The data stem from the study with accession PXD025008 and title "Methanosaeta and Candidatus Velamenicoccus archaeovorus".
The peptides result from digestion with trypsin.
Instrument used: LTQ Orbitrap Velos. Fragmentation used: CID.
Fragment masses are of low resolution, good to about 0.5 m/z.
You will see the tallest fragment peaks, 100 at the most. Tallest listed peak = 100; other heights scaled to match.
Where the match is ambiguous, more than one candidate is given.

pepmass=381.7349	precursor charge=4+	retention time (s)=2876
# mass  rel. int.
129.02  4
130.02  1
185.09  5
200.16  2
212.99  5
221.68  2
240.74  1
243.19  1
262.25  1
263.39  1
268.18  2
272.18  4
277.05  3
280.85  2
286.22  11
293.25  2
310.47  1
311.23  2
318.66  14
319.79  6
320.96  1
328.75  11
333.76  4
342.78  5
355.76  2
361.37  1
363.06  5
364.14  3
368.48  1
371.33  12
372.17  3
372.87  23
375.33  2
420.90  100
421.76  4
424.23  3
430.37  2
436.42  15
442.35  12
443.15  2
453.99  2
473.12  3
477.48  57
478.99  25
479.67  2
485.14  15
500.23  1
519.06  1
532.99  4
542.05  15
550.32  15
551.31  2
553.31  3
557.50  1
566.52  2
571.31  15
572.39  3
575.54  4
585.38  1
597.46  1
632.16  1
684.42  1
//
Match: AKLEELVRPIIDK
Probability correct: 99%
Alternative assignments: none
Chemical formula: C69H122N18O20; Theoretical neutral mass: 1522.9083 Da; Intensity explained: 60%; Bond coverage: 7 of 12; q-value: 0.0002; Observed mass: 1522.910 Da
Annotated peaks:
ion	m/z
b2+	200.16
b5++	286.22
y8+++	318.66
b6++	342.78
y6++	371.33
y7++	420.90
b4-H2O+	424.23
b4+	442.35
y8++	477.48
y12+++	485.14
y9++	542.05
b5-H2O+	553.31
b5+	571.31
b5+ iso1	572.39
b10++	575.54